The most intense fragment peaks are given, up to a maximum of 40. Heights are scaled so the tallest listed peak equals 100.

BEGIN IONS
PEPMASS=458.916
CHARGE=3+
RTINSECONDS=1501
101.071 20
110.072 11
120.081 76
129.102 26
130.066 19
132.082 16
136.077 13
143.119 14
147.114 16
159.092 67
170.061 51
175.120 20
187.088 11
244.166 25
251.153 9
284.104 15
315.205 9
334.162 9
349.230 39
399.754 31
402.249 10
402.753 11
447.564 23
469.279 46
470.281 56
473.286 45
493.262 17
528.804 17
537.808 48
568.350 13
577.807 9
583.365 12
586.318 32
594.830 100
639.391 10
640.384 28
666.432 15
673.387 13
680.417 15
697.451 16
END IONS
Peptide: WNEFTPGLVRR
Confidence in the match: 99%
Mods: none; Elemental formula: C63H95N19O16; Theoretical neutral mass: 1373.7204 Da; Explained intensity: 49%; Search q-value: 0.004; Source protein: Indolepyruvate oxidoreductase subunit IorA (SAMN02745219_02830, A0A1M6KAT7); Precursor neutral mass: 1373.726 Da; Specificity: one end was not made by the enzyme; Residues whose order the peaks leave open: P6-R10
Peak assignments:
y1 175.12
y6 697.45
y6^2+ 349.23
y7^2+ 399.75
y8^2+ 473.29
y9^2+ 537.81
y10^2+ 594.83
y9-18^2+ 528.80
y10-17^2+ 586.32
b2-17 284.10
imm(F) 120.08
imm(W) 159.09

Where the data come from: Biological source: Desulfofundulus sp. TPOSR. Cell pellets sonicated in Tris-HCl, reduced (DTT), denatured (urea), alkylated (acrylamide), protein aggregation capture on magnetic beads, trypsin digestion, C8 cleanup; nanoLC C18 50 min gradient, Orbitrap Exploris 480 MS/MS, label-free quantification. Conditions of this sample: strain: TPOSR (DSM 110707); genome: GCF_011393055.1; material: cells; treatment: lactate (20 mM) as electron donor; time: mid-exponential phase. The protease used was trypsin. Recorded with HCD fragmentation (instrument: Orbitrap Exploris 480).